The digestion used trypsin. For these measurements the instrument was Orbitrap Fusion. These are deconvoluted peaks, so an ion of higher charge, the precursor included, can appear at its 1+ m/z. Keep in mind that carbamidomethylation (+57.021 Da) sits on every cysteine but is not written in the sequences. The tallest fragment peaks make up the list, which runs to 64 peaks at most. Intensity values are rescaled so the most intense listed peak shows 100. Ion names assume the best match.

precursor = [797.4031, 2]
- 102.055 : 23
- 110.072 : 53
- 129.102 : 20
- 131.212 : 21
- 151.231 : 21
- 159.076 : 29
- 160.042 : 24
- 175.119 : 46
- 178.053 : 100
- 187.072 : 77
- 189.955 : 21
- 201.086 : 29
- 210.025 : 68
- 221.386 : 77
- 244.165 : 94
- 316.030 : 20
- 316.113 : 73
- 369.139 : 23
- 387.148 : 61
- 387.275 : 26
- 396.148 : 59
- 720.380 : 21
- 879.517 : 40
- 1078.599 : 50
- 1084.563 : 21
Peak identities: 102.055 imm(E); 110.072 imm(H); 159.076 a2; 175.119 y1; 187.072 b2; 201.086 int. AE; 316.113 b3; 369.139 b4-H2O; 387.148 b4; 387.275 y3; 879.517 y7; 1078.599 y9
Peptide call: DAEAEAQINQHLVR
Conf.: high
Modifications: none; Theoretical neutral mass: 1592.7907 Da; Error: +0.6 ppm; Explained intensity: 48%; Backbone bonds with an ion: 7 of 13; Order not shown by the fragments: D1-A2, A6-Q7, I8-H11, L12-V13